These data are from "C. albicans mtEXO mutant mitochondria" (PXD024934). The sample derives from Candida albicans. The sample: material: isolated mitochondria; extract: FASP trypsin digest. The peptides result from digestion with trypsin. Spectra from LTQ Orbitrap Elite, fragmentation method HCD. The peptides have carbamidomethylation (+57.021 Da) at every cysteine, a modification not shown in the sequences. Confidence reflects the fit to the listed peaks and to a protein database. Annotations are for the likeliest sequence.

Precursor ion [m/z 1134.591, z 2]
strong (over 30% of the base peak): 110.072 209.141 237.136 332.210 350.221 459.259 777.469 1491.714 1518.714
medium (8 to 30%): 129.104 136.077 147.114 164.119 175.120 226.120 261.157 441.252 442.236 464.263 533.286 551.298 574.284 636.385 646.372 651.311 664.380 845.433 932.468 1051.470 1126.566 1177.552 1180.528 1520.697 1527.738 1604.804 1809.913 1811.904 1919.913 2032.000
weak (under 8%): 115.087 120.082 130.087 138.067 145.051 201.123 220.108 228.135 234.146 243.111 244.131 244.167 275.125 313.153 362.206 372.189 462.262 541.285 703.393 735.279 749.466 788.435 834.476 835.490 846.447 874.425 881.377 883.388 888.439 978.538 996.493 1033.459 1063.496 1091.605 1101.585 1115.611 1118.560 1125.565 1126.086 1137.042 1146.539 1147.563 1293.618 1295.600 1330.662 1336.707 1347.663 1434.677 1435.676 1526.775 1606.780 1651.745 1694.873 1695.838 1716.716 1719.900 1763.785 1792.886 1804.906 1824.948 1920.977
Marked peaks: [(459.259, "y4"), (237.136, "b2"), (209.141, "a2"), (110.072, "imm(H)"), (332.210, "b3-H2O"), (777.469, "b7"), (350.221, "b3"), (1491.714, "y15"), (261.157, "y2"), (664.380, "b6"), (646.372, "b6-H2O"), (574.284, "y5"), (129.104, "y1-H2O"), (1604.804, "y16"), (551.298, "b5"), (441.252, "y4-H2O"), (1809.913, "b18"), (464.263, "b4"), (533.286, "b5-H2O"), (932.468, "y9"), (636.385, "a6"), (845.433, "y8"), (147.114, "y1"), (1177.552, "y11"), (2032.000, "y20"), (442.236, "y4-NH3"), (1804.906, "y18"), (1435.676, "y14 iso1"), (1434.677, "y14"), (362.206, "y3"), (372.189, "internal SGLN"), (1347.663, "y13"), (1126.086, "parent-NH3(2+)"), (201.123, "internal SI"), (1694.873, "b17"), (749.466, "a7"), (1063.496, "y10"), (228.135, "internal IN"), (1125.565, "parent-H2O(2+)"), (1792.886, "b18-NH3"), (834.476, "b8"), (1091.605, "b11"), (244.131, "y2-NH3"), (130.087, "y1-NH3"), (313.153, "internal PTN"), (1336.707, "b13"), (978.538, "b10")]
Proposed sequence: HVINSIIGSGLNMSGTIDPTNK
Confidence: 99%
PTMs: none; Molecular formula: C96H162N28O33S; Matched intensity: 69%; Bond coverage: 18 of 21; Protein match: Ribosome-recycling factor, mitochondrial (CAALFM_CR03950WA, Q5A6S7); Protein positions: 147-168